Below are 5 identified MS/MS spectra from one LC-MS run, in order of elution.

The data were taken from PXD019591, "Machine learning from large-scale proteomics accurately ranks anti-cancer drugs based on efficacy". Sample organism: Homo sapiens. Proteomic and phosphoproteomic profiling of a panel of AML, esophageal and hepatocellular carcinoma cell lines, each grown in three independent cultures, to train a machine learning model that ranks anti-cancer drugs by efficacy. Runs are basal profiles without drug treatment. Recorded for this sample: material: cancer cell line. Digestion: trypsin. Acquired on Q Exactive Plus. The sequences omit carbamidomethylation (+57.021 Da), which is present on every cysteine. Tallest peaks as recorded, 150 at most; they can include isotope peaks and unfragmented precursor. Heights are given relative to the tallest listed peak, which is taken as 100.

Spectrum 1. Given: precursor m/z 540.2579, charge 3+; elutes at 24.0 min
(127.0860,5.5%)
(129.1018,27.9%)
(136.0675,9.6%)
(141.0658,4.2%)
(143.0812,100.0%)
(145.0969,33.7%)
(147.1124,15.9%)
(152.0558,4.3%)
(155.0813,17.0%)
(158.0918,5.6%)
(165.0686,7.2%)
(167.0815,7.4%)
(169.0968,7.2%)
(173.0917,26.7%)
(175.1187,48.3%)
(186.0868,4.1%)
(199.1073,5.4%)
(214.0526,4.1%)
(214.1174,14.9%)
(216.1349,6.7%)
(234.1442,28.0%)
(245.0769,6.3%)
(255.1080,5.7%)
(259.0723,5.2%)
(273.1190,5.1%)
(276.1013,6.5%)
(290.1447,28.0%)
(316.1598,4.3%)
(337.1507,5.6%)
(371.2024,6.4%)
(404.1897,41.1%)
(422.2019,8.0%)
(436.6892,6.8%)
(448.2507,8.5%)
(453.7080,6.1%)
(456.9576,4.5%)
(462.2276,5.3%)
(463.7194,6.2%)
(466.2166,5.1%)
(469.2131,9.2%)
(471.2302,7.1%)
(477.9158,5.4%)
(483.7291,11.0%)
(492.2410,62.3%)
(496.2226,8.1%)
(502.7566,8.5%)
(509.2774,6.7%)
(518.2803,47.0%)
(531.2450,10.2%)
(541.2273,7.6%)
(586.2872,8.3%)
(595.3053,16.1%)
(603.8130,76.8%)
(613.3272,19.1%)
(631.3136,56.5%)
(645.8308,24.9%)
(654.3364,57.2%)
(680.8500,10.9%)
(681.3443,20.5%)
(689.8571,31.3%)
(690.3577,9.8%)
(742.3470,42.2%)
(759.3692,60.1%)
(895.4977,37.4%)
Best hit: AAATGNAS[Phospho]PGKLEHSK
Confidence: firm, 99%
Monoisotopic mass: 1617.7512 Da
Precursor mass error: +0.4 ppm
Source protein: Lysine-specific histone demethylase 2 (KDM1B, Q8NB78)
Residues the ladder does not order: T4-S8, P9-K11, L12-E13
Peak annotations: 147.1124 y(1), 234.1442 y(2), 371.2024 y(3), 613.3272 y(5), 895.4977 y(8), 448.2507 y(8)(2+), 143.0812 b(2), 214.1174 b(3), 129.1018 y(1)-H2O, 216.1349 y(2)-H2O, 518.2803 y(10)-H3PO4(2+), 603.8130 y(12)-H3PO4(2+), 654.3364 y(13)-H3PO4(2+), 689.8571 y(14)-H3PO4(2+), 255.1080 internal TGN-H2O, 273.1190 internal TGN, 690.3577 y(14)-H3PO4(2+) iso1

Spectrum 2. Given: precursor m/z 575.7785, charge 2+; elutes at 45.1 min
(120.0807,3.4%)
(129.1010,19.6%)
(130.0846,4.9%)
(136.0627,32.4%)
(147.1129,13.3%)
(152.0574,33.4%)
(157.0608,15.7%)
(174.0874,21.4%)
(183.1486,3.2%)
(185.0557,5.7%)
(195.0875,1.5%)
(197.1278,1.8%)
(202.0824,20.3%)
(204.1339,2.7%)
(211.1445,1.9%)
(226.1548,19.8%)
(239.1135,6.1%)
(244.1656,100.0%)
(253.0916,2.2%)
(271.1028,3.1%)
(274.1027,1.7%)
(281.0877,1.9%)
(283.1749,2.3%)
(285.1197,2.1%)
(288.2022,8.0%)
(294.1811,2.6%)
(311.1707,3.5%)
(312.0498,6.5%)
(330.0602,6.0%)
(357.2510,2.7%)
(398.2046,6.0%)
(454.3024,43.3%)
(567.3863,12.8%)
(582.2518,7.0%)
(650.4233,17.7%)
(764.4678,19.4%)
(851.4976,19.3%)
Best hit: NSSNT[Phospho]LPIPK
Confidence: good, 90%
Runners-up: NSS[Phospho]NTLPIPK (speculative, 10%)
Monoisotopic mass: 1149.5431 Da
Precursor mass error: -0.6 ppm
Source protein: Collagen alpha-1(XVII) chain (COL17A1, Q9UMD9)
Residues the ladder does not order: N1-S2, S3-T5
Peak annotations (first sequence): 147.1129 y(1), 244.1656 y(2), 357.2510 y(3), 454.3024 y(4), 567.3863 y(5), 202.0824 b(2), 129.1010 y(1)-H2O, 130.0846 y(1)-NH3, 226.1548 y(2)-H2O, 650.4233 y(6)-H3PO4, 764.4678 y(7)-H3PO4, 851.4976 y(8)-H3PO4, 185.0557 b(2)-NH3, 271.1028 b(3)-H2O, 174.0874 a(2), 183.1486 internal LP-CO, 211.1445 internal LP

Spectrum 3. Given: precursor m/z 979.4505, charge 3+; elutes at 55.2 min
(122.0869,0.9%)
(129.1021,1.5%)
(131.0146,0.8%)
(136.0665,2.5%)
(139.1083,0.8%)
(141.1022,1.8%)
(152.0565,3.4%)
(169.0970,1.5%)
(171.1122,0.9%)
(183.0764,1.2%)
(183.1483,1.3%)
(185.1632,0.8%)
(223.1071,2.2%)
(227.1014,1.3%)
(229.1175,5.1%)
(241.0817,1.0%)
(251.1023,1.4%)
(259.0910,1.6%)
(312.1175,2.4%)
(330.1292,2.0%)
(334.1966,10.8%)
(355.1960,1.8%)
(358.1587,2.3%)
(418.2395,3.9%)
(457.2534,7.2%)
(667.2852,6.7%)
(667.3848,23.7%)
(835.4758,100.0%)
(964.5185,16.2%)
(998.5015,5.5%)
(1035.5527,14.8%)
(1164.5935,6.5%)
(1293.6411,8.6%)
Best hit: SYS[Phospho]EPEKMNEVGIVEEAEPAPLGPQR
Confidence: good, 85%
Runners-up: S[Phospho]YSEPEKMNEVGIVEEAEPAPLGPQR (speculative, 5%)
Monoisotopic mass: 2935.3311 Da
Precursor mass error: -0.5 ppm
Source protein: Protein Shroom3 (SHROOM3, Q8TF72)
Residues the ladder does not order: S1-Y2, S3-V14, P19-A20, P21-L22, G23-R26
Peak annotations (first sequence): 457.2534 y(4), 667.3848 y(6), 334.1966 y(6)(2+), 835.4758 y(8), 418.2395 y(8)(2+), 964.5185 y(9), 1035.5527 y(10), 1164.5935 y(11), 1293.6411 y(12), 251.1023 b(2), 667.2852 b(12)-H3PO4(2+), 223.1071 a(2), 141.1022 internal PA-CO, 169.0970 internal PA, 171.1122 internal GI, 227.1014 internal EP, 229.1175 internal EV, 241.0817 internal EE-H2O, 259.0910 internal EE, 312.1175 internal EEA-H2O, 330.1292 internal EEA, 355.1960 internal PEK, 358.1587 internal VEE

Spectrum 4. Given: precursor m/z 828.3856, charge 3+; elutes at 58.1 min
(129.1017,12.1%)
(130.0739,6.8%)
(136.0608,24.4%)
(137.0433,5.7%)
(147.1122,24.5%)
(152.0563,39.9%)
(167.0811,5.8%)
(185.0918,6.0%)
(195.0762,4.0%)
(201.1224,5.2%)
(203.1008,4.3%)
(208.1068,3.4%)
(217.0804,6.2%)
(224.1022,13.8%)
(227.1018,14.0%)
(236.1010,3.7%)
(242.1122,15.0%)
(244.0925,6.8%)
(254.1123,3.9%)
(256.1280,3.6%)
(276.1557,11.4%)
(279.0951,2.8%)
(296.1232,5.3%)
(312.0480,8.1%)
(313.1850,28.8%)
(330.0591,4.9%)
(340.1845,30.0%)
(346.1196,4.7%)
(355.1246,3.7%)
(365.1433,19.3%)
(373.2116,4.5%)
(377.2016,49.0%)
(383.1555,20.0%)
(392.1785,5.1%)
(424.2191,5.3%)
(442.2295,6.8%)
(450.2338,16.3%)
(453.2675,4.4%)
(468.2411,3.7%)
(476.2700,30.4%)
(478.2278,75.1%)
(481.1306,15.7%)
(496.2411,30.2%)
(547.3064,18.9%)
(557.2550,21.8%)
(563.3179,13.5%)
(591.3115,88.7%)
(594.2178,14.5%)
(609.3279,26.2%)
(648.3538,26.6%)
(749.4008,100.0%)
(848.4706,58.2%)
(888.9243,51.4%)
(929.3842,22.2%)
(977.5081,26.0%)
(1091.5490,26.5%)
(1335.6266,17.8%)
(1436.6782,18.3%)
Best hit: SS[Phospho]PELLPSGVTDENEVTTAVTEK
Confidence: good, 85%
Runners-up: S[Phospho]SPELLPSGVTDENEVTTAVTEK (speculative, 15%)
Monoisotopic mass: 2482.1364 Da
Precursor mass error: -0.6 ppm
Source protein: Epidermal growth factor receptor substrate 15 (EPS15, P42566)
Residues the ladder does not order: S1-E4, P7-V10, D12-E13
Peak annotations (first sequence): 147.1122 y(1), 276.1557 y(2), 377.2016 y(3), 476.2700 y(4), 547.3064 y(5), 648.3538 y(6), 749.4008 y(7), 848.4706 y(8), 977.5081 y(9), 1091.5490 y(10), 1335.6266 y(12), 1436.6782 y(13), 888.9243 y(17)(2+), 481.1306 b(4), 594.2178 b(5), 129.1017 y(1)-H2O, 254.1123 b(3)-H3PO4, 383.1555 b(4)-H3PO4, 496.2411 b(5)-H3PO4, 609.3279 b(6)-H3PO4, 167.0811 internal PS-H2O, 185.0918 internal PS, 201.1224 internal VT, 203.1008 internal TT, 217.0804 internal TD, 224.1022 internal PSG-H2O, 227.1018 internal PE, 242.1122 internal PSG, 244.0925 internal EN, 340.1845 internal PEL, 442.2295 internal PSGVT, 453.2675 internal PELL, 557.2550 internal PSGVTD

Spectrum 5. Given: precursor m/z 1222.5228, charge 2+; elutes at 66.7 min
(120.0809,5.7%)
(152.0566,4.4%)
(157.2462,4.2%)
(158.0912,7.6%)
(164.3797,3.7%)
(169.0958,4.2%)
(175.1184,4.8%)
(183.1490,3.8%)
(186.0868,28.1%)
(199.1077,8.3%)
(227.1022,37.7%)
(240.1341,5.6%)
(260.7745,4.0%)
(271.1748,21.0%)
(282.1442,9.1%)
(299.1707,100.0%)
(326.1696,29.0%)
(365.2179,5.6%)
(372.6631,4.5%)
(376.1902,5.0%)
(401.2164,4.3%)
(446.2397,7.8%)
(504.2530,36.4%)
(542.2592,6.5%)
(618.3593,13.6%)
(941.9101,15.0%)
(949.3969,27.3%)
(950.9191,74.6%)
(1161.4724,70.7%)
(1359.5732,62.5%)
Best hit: NALFPEVFS[Phospho]PTPDENSDQNSR
Confidence: good, 90%
Monoisotopic mass: 2443.0329 Da
Precursor mass error: -0.8 ppm
Source protein: Mitotic interactor and substrate of PLK1 (MISP, Q8IVT2)
Residues the ladder does not order: N1-A2, P5-S9, P10-T11, P12-D13, E14-D17, N19-S20
Peak annotations: 175.1184 y(1), 376.1902 y(3), 504.2530 y(4), 949.3969 y(8), 1161.4724 y(10), 1359.5732 y(12), 186.0868 b(2), 299.1707 b(3), 446.2397 b(4), 950.9191 y(17)-H3PO4(2+), 282.1442 b(3)-NH3, 158.0912 a(2), 271.1748 a(3), 199.1077 internal PT, 227.1022 internal PE, 326.1696 internal PEV, 120.0809 imm. F